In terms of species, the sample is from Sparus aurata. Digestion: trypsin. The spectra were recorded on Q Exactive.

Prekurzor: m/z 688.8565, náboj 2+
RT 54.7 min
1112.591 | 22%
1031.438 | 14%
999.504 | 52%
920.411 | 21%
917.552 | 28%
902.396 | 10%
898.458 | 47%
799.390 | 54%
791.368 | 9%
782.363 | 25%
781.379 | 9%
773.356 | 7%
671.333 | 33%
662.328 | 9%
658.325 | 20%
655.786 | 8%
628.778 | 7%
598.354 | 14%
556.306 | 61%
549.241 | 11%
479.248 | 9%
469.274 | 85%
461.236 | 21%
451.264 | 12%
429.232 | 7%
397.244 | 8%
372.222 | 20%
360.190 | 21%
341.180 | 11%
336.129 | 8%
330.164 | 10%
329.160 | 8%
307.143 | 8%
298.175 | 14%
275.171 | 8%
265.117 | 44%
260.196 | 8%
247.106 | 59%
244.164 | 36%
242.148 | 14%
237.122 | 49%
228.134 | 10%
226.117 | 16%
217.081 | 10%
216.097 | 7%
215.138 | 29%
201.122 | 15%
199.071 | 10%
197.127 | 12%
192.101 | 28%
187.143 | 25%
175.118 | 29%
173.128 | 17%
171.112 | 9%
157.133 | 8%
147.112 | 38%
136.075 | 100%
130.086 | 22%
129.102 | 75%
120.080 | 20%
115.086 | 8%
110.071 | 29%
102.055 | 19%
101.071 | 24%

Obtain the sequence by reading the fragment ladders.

A precursor at m/z 688.8565 with charge 2+ means a neutral mass of 1375.698 Da.

Take water plus a proton (19.018) as the start and read the y series from the C-terminus:
y1 147.112: +128.094 = K
y(n) 275.171: +128.059 = a gap, perhaps Q, or A + G
y(n) 372.222: +97.051 = P
y(n) 469.274: +97.052 = P
y(n) 556.306: +87.032 = S
y(n) 671.333: +115.027 = D
y(n) 799.390: +128.057 = Q
y(n) 898.458: +99.068 = V
y(n) 999.504: +101.046 = T
y(n) 1112.591: +113.087 = L/I
End of the y ladder to MH+: 264.11 = a gap, perhaps T + Y

b ions, from the N-terminus, starting at a proton (1.007):
b2 265.117: +264.110 = a gap, perhaps T + Y
b4 479.248: +214.131 = a gap, perhaps L/I + T

What the steps support is [gap 264.110]LTVQDSPP[gap 128.059]K; they leave the rest open. Mass does not tell L from I, so L stands for either.

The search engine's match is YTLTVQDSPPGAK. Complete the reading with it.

- YT: calculated 264.111, observed 264.110
- GA: calculated 128.059, observed 128.059
The whole peptide comes to 1375.698 Da, against 1375.698 measured.

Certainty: 0.99
Annotated peaks: 101.07 (imm. Q), 129.10 (y1-H2O), 130.09 (y1-NH3), 136.08 (imm. Y), 147.11 (y1), 187.14 (int. TL-CO), 197.13 (int. TL-H2O), 201.12 (y2-NH3), 215.14 (int. TL), 226.12 (int. PGA), 228.13 (int. VQ), 237.12 (a2), 247.11 (b2-H2O), 265.12 (b2), 275.17 (y3), 360.19 (b3-H2O), 372.22 (y4), 461.24 (b4-H2O), 469.27 (y5), 479.25 (b4), 556.31 (y6), 671.33 (y7), 781.38 (y8-H2O), 782.36 (y8-NH3), 799.39 (y8), 898.46 (y9), 999.50 (y10), 1112.59 (y11)
Probable co-eluting peptide: ESLQEELNQC[Carbamidomethyl]K [z=2] - 217.08 (b2), 307.14 (y2), 330.16 (b3), 549.24 (y4), 662.33 (y5), 791.37 (y6), 920.41 (y7)